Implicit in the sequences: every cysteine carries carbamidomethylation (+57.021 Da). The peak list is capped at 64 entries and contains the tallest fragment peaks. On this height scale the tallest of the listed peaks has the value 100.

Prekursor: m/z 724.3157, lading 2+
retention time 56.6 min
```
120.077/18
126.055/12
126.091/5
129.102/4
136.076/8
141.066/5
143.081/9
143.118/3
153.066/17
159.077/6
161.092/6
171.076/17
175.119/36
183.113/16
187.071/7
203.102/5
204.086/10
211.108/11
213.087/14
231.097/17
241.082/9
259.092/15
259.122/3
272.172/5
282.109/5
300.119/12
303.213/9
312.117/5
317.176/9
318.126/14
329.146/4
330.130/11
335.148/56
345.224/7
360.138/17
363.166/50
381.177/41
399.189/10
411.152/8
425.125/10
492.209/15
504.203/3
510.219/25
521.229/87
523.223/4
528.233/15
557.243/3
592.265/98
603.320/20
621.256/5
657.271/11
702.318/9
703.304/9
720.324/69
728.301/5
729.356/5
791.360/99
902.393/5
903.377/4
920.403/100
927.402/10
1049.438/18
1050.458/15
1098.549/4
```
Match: (-17.03)-QVSTEEAQAWCR - near certain
PTMs: cyclisation to pyroglutamate on the N-terminus
Molecular formula: C60H90N18O22S
Calculated mass: 1446.6198 Da
Mass error: -2.0 ppm
Explained intensity: 72%
Backbone bonds with an ion: 9 of 11
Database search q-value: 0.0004
Order taken from the database: Q1-V2, S3-T4
Annotated peaks: 175.119 -> y1 | 183.113 -> a2 | 203.102 -> int. TE-CO | 211.108 -> b2 | 213.087 -> int. TE-H2O | 231.097 -> int. TE | 241.082 -> int. EE-H2O | 259.092 -> int. EE | 312.117 -> int. EEA-H2O | 318.126 -> y2-NH3 | 329.146 -> int. EAQ | 330.130 -> int. EEA | 335.148 -> y2 | 360.138 -> int. TEE | 381.177 -> b4-H2O | 399.189 -> b4 | 504.203 -> y3-NH3 | 510.219 -> b5-H2O | 521.229 -> y3 | 528.233 -> b5 | 592.265 -> y4 | 657.271 -> b6 | 703.304 -> y5-NH3 | 720.324 -> y5 | 728.301 -> b7 | 791.360 -> y6 | 902.393 -> y7-H2O | 903.377 -> y7-NH3 | 920.403 -> y7 | 927.402 -> b9 | 1049.438 -> y8

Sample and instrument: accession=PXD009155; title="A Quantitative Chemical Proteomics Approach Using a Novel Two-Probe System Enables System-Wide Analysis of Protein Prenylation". Species listed for the study: Homo sapiens and Mus musculus. Protease for the digest: trypsin. Data were collected on Q Exactive.